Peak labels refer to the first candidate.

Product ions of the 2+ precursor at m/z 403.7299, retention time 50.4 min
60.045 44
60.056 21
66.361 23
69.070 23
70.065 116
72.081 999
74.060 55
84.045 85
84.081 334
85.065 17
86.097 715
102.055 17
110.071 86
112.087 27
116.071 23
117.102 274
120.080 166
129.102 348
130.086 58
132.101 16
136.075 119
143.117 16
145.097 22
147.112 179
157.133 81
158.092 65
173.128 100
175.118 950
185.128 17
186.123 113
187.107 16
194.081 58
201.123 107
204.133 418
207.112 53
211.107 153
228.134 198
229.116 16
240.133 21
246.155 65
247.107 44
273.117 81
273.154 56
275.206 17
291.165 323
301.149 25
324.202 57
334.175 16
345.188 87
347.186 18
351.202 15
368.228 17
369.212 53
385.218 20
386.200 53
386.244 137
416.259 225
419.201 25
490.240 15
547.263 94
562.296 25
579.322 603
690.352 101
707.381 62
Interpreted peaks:
y1+	175.118
y2+	246.155
y4+	416.259
y5+	579.322
y6+	707.381
b2+	228.134
y1-NH3+	158.092
y5-NH3+	562.296
y6-NH3+	690.352
b2-NH3+	211.107
int(LA-CO)	157.133
int(LA)	185.128
int(YGL)	334.175
imm(V)	72.081
imm(Q-NH3)	84.045
imm(L/I)	86.097
imm(R-NH3)	112.087
imm(Y)	136.075
Match: VQYGLAR
ID confidence: 99%
Could also be: -
PTMs: none
Calculated monoisotopic mass: 805.4446 Da
Precursor error: +0.8 ppm
Backbone bonds with an ion: 5 of 6
From protein: Actin-binding protein (ABP1, P15891)
Taxon: Saccharomyces cerevisiae
Measured neutral mass: 805.445 Da
Order not shown by the fragments: G4-L5

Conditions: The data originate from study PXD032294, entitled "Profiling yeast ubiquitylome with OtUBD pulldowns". Biological source: Saccharomyces cerevisiae. Sample details: material: whole cell lysate, affinity pulldown eluate; medium: YPD; time: mid-exponential phase. Protease used: trypsin. The measurements were made on Q Exactive.